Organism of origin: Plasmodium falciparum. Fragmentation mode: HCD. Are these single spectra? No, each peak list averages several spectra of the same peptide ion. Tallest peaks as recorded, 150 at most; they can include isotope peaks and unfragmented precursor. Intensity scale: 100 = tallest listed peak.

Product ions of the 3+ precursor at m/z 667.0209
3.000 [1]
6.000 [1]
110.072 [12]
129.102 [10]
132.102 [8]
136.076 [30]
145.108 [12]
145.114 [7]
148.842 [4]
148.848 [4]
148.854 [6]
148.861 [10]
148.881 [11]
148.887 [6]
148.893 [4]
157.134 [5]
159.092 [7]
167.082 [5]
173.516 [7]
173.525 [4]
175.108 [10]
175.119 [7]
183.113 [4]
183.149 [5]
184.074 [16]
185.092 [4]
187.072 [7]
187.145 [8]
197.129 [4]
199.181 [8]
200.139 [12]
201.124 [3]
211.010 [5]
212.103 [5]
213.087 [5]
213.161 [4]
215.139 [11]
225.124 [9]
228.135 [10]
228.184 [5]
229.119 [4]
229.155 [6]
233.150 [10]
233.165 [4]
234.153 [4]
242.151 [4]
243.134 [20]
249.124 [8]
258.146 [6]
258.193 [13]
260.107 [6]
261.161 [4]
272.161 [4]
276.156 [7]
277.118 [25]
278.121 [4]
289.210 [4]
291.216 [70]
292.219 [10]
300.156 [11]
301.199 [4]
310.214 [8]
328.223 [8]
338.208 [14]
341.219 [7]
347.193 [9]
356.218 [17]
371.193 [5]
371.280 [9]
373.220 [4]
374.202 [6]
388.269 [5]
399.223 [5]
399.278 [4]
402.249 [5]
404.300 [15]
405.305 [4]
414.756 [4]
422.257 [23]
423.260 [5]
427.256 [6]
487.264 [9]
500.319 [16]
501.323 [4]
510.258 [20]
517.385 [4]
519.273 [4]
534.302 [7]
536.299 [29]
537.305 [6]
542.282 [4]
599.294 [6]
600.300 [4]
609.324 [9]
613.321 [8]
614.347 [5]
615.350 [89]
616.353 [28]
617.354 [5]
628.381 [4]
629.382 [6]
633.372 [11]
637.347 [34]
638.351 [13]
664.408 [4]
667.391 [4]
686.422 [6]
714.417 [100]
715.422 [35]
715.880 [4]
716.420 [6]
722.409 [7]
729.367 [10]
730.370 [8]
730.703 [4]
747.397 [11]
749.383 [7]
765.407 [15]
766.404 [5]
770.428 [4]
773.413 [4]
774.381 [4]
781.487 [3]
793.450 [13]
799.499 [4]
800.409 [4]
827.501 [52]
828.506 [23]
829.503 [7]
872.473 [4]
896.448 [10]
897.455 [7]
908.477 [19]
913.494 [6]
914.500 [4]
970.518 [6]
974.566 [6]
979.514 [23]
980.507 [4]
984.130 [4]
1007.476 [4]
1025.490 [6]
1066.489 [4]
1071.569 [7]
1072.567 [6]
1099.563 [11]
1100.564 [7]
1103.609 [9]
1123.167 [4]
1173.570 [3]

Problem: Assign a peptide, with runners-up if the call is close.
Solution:
  (+144.10)-LIEDVIFEMQTNMK(+144.10), 0.99

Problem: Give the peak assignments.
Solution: 145.108 intact tag, 213.161 internal-VI, 215.139 internal-IE-CO, 225.124 internal-IE-H2O, 233.165 internal-IF-CO, 243.134 internal-IE, 249.124 internal-FE-CO, 258.193 b1, 260.107 internal-MQ, 261.161 internal-IF, 277.118 internal-FE, 278.121 internal-FE isotope, 291.216 y1, 292.219 y1 isotope, 371.280 b2, 374.202 y5-H2O++, 422.257 y2, 423.260 y2 isotope, 500.319 b3, 501.323 b3 isotope, 519.273 y3-NH3, 536.299 y3, 537.305 y3 isotope, 615.350 b4, 616.353 b4 isotope, 617.354 b4 2nd isotope, 637.347 y4, 638.351 y4 isotope, 686.422 a5, 714.417 b5, 715.422 b5 isotope, 716.420 b5 2nd isotope, 747.397 y5-H2O, 765.407 y5, 766.404 y5 isotope, 799.499 a6, 827.501 b6, 828.506 b6 isotope, 829.503 b6 2nd isotope, 896.448 y6, 897.455 y6 isotope, 974.566 b7, 1007.476 y7-H2O, 1025.490 y7, 1103.609 b8

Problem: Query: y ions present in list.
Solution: y1, y2, y3, y4, y5, y6 and y7.

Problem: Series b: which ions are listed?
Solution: b1, b2, b3, b4, b5, b6, b7 and b8.

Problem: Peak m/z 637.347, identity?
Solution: The peak at m/z 637.347 is assigned to y4, which represents the last 4 residues (TNMK), charge 1+.